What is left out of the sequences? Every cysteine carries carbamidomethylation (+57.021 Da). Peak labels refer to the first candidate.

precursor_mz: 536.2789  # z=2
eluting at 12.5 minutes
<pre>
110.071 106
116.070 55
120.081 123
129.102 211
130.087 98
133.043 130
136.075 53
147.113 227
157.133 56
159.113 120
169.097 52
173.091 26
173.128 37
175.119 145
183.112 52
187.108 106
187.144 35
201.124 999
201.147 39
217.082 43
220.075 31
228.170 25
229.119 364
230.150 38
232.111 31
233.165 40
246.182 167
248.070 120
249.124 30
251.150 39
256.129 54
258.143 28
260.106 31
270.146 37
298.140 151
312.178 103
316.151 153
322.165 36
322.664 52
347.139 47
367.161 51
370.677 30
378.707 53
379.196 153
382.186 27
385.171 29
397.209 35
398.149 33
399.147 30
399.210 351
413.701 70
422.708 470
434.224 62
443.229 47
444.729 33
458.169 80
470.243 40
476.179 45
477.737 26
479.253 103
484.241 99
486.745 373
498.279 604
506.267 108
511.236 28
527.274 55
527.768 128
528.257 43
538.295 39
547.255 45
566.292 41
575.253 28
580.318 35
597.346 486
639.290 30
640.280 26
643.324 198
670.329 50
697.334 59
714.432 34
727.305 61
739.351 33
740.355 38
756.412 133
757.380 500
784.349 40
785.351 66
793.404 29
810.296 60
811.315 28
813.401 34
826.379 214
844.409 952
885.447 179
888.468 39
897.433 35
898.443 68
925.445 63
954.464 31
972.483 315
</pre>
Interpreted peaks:
147.113 y1 +K
246.182 y2 +V
506.267 y4 +ME
643.324 y5 +H
322.165 y5++
756.412 y6 +L
378.707 y6++
885.447 y7 +E
443.229 y7++
972.483 y8 +S
486.745 y8++
187.108 b2 +VS
316.151 b3 +E
566.292 b5 +LH
697.334 b6 +M
826.379 b7 +E
925.445 b8 +V
129.102 y1-H2O
130.087 y1-NH3
228.170 y2-H2O
434.224 y7-H2O++
954.464 y8-H2O
477.737 y8-H2O++
169.097 b2-H2O
298.140 b3-H2O
159.113 a2
538.295 a5
527.274 precursor-H2O++
527.768 precursor-NH3++
398.149 internal-HME
511.236 internal-ELHM
110.071 immonium H
Best match: VSELHMEVK
Confidence in the match: 99%
Other contenders: n/a
Modifications: none
Mass error: +0.2 ppm
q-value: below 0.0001
Precursor neutral mass: 1070.543 Da
Probable second peptide in the scan: DLSCVVSHR/2 at m/z 536.76, with y1 175.119, b2 229.119, y2 312.178, y3 399.210, b4 476.179, y4 498.279, b5 575.253, y5 597.346, y6 757.380, y7 844.409

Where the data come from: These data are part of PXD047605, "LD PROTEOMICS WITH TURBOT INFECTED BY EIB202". The sample under study is from Scophthalmus maximus. The sample: material: liver lipid droplets; time: 48 hours post-injection; treatment: PBS injection (control). The peptides result from digestion with trypsin. The spectra come from Q Exactive HF, and fragmentation was by HCD.